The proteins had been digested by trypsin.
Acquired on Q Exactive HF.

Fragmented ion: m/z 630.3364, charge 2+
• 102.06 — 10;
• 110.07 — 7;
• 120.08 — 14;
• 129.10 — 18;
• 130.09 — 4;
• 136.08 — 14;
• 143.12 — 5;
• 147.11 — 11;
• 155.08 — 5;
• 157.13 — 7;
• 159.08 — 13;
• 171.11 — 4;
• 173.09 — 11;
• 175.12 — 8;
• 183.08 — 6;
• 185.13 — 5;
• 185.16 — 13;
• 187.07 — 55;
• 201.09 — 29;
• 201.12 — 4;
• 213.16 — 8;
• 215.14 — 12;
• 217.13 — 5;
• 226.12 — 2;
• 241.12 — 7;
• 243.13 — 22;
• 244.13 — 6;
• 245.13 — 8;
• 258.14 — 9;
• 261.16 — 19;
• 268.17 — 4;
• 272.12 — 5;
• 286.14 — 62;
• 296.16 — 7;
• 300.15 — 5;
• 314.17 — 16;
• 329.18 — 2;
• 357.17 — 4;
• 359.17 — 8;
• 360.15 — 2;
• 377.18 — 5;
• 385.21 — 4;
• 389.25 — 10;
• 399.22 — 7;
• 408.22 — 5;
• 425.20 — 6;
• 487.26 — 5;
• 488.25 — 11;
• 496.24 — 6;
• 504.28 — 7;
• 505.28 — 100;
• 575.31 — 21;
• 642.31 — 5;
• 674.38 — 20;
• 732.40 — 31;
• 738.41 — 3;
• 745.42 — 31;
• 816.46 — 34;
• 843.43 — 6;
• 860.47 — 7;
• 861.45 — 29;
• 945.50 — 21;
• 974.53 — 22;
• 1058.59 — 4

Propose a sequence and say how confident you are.
- DAVLEGGIPFNK, confident, 99%

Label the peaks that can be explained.
102.06 is imm E | 120.08 is imm F | 129.10 is y1-H2O | 130.09 is y1-NH3 | 143.12 is internal AV-CO | 147.11 is y1 | 159.08 is a2 | 171.11 is internal AV | 185.16 is internal VL-CO | 187.07 is b2 | 213.16 is internal VL | 215.14 is internal LE-CO | 217.13 is internal PF-CO | 243.13 is internal LE | 244.13 is y2-NH3 | 245.13 is internal PF | 258.14 is a3 | 261.16 is y2 | 268.17 is internal GIP | 286.14 is b3 | 300.15 is internal LEG | 359.17 is internal PFN | 399.22 is b4 | 408.22 is y3 | 487.26 is y4-H2O | 488.25 is y4-NH3 | 505.28 is y4 | 642.31 is b7 | 732.40 is y7 | 843.43 is y8-H2O | 861.45 is y8 | 974.53 is y9

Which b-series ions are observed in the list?
b2, b3, b4 and b7.

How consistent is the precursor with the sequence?
The deviation from the calculated m/z of 630.3352 is +2.0 ppm.